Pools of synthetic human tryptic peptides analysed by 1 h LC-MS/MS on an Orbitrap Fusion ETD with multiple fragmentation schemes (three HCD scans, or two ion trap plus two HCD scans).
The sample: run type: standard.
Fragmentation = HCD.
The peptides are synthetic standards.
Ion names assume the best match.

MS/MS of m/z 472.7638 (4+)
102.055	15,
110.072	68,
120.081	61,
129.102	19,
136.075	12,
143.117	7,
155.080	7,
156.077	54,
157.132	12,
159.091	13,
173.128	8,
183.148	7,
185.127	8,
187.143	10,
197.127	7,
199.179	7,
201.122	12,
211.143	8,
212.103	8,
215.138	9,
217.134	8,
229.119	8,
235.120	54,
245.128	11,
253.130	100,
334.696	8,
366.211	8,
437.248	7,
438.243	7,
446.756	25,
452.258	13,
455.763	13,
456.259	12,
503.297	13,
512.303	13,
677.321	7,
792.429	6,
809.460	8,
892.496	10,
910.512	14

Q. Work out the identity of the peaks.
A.
ion	m/z
y1	156.08
y2	253.13
y3	366.21
y4	437.25
b4	452.26
b7	809.46
b8	910.51
b8^2	455.76
b9^2	512.30
y2-H2O	235.12
y6-H2O	677.32
b2-NH3	211.14
b7-NH3	792.43
b8-H2O	892.50
b8-H2O^2	446.76
b9-H2O^2	503.30
int. LA-CO	157.13
int. LA	185.13
int. LT-CO	187.14
int. LT-H2O	197.13
int. VE-CO	201.12
int. LT	215.14
int. PF-CO	217.13
int. VE	229.12
int. PF	245.13
imm(E)	102.06
imm(H)	110.07
imm(F)	120.08

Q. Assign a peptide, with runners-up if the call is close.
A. KVSHPFLTLAVEEALPH
Conf.: 0.99
Next best: n/a